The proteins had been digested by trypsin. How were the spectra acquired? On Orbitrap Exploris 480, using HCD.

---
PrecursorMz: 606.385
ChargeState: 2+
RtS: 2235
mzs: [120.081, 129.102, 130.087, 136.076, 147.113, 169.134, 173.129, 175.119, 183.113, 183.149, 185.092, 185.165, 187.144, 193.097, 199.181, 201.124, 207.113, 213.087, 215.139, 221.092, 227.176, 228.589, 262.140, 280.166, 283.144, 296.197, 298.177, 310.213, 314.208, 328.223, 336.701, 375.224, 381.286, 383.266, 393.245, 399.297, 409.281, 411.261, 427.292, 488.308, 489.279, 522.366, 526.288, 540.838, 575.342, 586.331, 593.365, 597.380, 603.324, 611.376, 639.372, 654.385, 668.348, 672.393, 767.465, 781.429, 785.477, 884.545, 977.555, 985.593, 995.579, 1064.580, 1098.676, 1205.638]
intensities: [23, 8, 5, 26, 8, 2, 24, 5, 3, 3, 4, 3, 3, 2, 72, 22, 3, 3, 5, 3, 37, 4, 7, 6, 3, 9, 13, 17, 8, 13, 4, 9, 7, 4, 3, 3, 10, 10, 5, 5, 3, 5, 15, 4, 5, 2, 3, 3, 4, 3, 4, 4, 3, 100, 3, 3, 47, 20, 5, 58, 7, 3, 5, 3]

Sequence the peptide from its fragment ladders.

The precursor sits at m/z 606.385 with charge 2+, so the neutral mass is 1210.755 Da.

The y-ion series, read from the C-terminus, with a start of 19.018 (water plus a proton):
y1 147.113: +128.095 = K
y2 262.140: +115.027 = D
y3 375.224: +113.084 = L/I
y4 488.308: +113.084 = L/I
y5 575.342: +87.034 = S
y6 672.393: +97.051 = P
y7 785.477: +113.084 = L/I
y8 884.545: +99.068 = V
y9 985.593: +101.048 = T
y10 1098.676: +113.083 = L/I
Last y ion to MH+: 113.09 = L/I

b series, read from the N-terminus, beginning at a proton (1.007):
b2 227.176: +226.169 = perhaps L/I + L/I
b3 328.223: +101.047 = T
b4 427.292: +99.069 = V

The matching peptide is LLTVLPSLLDK; 1210.754 Da is its calculated mass. The masses do not tell L from I, so that choice is not read from the ladders.

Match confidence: 99%
Peak assignments: y1-H2O (129.102) | y1-NH3 (130.087) | y1 (147.113) | internal TV-CO (173.129) | internal TV-H2O (183.113) | internal PS (185.092) | internal LT-CO (187.144) | a2 (199.181) | internal TV (201.124) | internal LT (215.139) | b2 (227.176) | y2 (262.140) | internal LPS-H2O (280.166) | internal LTV-H2O (296.197) | internal LPS (298.177) | b3-H2O (310.213) | internal LTV (314.208) | b3 (328.223) | y6^2+ (336.701) | y3 (375.224) | y7^2+ (393.245) | a4 (399.297) | b4-H2O (409.281) | internal TVLP (411.261) | b4 (427.292) | y4 (488.308) | b5-H2O (522.366) | internal PSLLD (526.288) | y10-H2O^2+ (540.838) | y5 (575.342) | precursor-H2O^2+ (597.380) | y6-H2O (654.385) | y6 (672.393) | y7-H2O (767.465) | y7 (785.477) | y8 (884.545) | y9 (985.593) | y10 (1098.676)